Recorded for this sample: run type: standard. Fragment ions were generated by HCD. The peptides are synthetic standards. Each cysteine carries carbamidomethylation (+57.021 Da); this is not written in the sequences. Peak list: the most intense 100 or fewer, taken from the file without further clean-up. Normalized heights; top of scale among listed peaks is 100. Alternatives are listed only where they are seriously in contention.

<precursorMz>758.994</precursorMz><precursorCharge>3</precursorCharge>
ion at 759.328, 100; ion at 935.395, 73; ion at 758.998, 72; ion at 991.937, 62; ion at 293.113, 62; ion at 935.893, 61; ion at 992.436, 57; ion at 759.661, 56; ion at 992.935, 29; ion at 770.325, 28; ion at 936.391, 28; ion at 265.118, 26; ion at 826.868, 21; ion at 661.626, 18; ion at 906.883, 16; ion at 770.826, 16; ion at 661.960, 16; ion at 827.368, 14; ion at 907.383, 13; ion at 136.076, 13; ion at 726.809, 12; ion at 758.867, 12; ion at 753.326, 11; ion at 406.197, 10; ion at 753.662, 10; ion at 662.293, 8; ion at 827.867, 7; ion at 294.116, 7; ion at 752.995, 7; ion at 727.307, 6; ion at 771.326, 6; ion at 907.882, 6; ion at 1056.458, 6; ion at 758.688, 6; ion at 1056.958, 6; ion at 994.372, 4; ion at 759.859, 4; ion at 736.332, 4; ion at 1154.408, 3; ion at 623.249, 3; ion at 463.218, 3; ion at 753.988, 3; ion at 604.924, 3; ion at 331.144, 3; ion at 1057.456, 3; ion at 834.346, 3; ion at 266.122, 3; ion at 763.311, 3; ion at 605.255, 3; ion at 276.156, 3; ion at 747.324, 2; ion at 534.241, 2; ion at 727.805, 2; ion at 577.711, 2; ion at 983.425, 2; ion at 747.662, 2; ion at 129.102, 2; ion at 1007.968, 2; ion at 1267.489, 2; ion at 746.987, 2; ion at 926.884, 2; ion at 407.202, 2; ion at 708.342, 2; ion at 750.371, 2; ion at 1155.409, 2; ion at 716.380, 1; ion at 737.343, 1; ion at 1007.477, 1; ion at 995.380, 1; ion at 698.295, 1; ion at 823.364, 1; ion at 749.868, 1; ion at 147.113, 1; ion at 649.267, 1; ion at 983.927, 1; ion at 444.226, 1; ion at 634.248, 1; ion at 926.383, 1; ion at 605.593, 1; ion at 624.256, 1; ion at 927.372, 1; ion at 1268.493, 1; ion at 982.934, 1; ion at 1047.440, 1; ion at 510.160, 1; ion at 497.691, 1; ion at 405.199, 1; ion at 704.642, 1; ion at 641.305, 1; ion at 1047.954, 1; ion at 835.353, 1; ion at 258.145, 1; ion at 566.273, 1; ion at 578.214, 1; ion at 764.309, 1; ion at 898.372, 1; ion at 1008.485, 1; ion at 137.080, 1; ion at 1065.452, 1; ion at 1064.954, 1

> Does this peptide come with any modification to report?
No modifications to list.

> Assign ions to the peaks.
147.11 y(1)+ +K | 276.16 y(2)+ +E | 405.20 y(3)+ +E | 534.24 y(4)+ +E | 649.27 y(5)+ +D | 763.31 y(6)+ +N | 834.35 y(7)+ +A | 994.37 y(8)+ +C | 497.69 y(8)++ | 1154.41 y(9)+ +C | 577.71 y(9)++ | 1267.49 y(10)+ +L | 634.25 y(10)++ | 698.30 y(11)++ +K | 726.81 y(12)++ +G | 770.33 y(13)++ +S | 826.87 y(14)++ +L | 906.88 y(15)++ +C | 935.40 y(16)++ +G | 991.94 y(17)++ +I | 661.63 y(17)+++ | 1056.46 y(18)++ +E | 704.64 y(18)+++ | 293.11 b(2)+ +YE | 406.20 b(3)+ +I | 463.22 b(4)+ +G | 623.25 b(5)+ +C | 736.33 b(6)+ +L | 823.36 b(7)+ +S | 641.31 b(11)++ | 129.10 y(1)-H2O+ | 258.15 y(2)-H2O+ | 898.37 y(15)-NH3++ | 926.38 y(16)-H2O++ | 982.93 y(17)-H2O++ | 983.43 y(17)-NH3++ | 1047.44 y(18)-H2O++ | 1047.95 y(18)-NH3++ | 926.88 b(16)-H2O++ | 927.37 b(16)-NH3++ | 265.12 a(2)+ | 708.34 a(6)+ | 753.00 precursor-H2O+++ | 753.33 precursor-NH3+++ | 759.00 precursor+++ | 331.14 int. IGC | 444.23 int. IGCL | 136.08 immonium Y | 137.08 immonium Y M+1 | 266.12 a(2)+ M+1 | 294.12 b(2)+ M+1 | 407.20 b(3)+ M+1 | 578.21 y(9)++ M+1 | 624.26 b(5)+ M+1 | 661.96 y(17)+++ M+1 | 662.29 y(17)+++ M+2 | 727.31 y(12)++ M+1 | 727.81 y(12)++ M+2 | 753.66 precursor-NH3+++ M+1 | 759.33 precursor+++ M+1 | 759.66 precursor+++ M+2 | 764.31 y(6)+ M+1 | 770.83 y(13)++ M+1 | 771.33 y(13)++ M+2 | 827.37 y(14)++ M+1 | 827.87 y(14)++ M+2 | 835.35 y(7)+ M+1 | 907.38 y(15)++ M+1 | 907.88 y(15)++ M+2 | 935.89 y(16)++ M+1 | 936.39 y(16)++ M+2 | 983.93 y(17)-NH3++ M+1 | 992.44 y(17)++ M+1 | 992.94 y(17)++ M+2 | 995.38 y(8)+ M+1 | 1056.96 y(18)++ M+1 | 1057.46 y(18)++ M+2 | 1155.41 y(9)+ M+1 | 1268.49 y(10)+ M+1

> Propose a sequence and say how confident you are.
YEIGCLSGKLCCANDEEEK
Confidence in the match: 0.99